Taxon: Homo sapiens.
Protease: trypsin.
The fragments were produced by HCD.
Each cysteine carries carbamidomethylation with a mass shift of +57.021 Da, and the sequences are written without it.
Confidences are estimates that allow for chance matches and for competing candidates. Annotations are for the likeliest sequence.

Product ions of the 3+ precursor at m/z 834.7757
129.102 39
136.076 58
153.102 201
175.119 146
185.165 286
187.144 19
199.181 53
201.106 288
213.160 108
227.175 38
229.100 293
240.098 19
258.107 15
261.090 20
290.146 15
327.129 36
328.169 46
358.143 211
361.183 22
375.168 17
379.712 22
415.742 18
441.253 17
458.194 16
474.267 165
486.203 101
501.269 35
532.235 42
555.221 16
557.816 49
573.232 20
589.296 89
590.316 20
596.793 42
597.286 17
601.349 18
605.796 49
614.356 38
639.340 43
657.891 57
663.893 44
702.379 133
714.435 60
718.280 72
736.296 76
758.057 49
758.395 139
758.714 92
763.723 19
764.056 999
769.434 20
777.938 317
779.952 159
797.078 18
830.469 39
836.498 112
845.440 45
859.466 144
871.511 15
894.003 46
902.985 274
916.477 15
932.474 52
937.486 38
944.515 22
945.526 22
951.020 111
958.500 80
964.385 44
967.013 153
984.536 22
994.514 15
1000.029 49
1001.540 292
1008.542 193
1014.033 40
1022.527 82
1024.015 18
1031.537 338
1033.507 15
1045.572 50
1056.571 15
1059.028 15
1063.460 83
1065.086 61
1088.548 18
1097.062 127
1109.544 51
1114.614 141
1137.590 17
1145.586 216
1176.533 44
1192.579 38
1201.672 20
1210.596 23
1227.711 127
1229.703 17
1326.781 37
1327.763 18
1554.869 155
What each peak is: y1 (175.119), y2 (290.146), y3 (361.183), y4 (474.267), y5 (589.296), y6 (702.379), y7 (830.469), y7^2 (415.742), y8 (944.515), y9 (1001.540), y9^2 (501.269), y10 (1114.614), y10^2 (557.816), y11 (1227.711), y11^2 (614.356), y12 (1326.781), y12^2 (663.893), y14 (1554.869), y14^2 (777.938), y15^2 (859.466), y16^2 (902.985), y17^2 (967.013), y18^2 (1031.537), y19^2 (1097.062), y20^2 (1145.586), y20^3 (764.056), y21^3 (797.078), b2 (213.160), b4 (441.253), b10 (1176.533), y14-NH3^2 (769.434), y17-NH3^2 (958.500), y18-H2O^2 (1022.527), y19-NH3^2 (1088.548), a2 (185.165), internal LL-CO (199.181), internal PM-CO (201.106), internal LL (227.175), internal PM (229.100), internal EQ-H2O (240.098), internal EQ (258.107), internal ME (261.090), internal VPM (328.169), internal PME (358.143), internal PMEQ (486.203), internal PMEQS (573.232), internal PMEQSY (736.296), imm(Y) (136.076), y8 iso1 (945.526)
Likeliest peptide: IVPMEQSYPMVLLGNKIDLADR
Estimated confidence: 99%
Other candidates: n/a
Mods: none | Elemental formula: C111H184N28O33S2 | Explained intensity: 71% | Bond coverage: 20 of 21 | Protein match: Ras-related protein Rab-7b (RAB7B, Q96AH8) | Protein positions: 110-131 | Species: Homo sapiens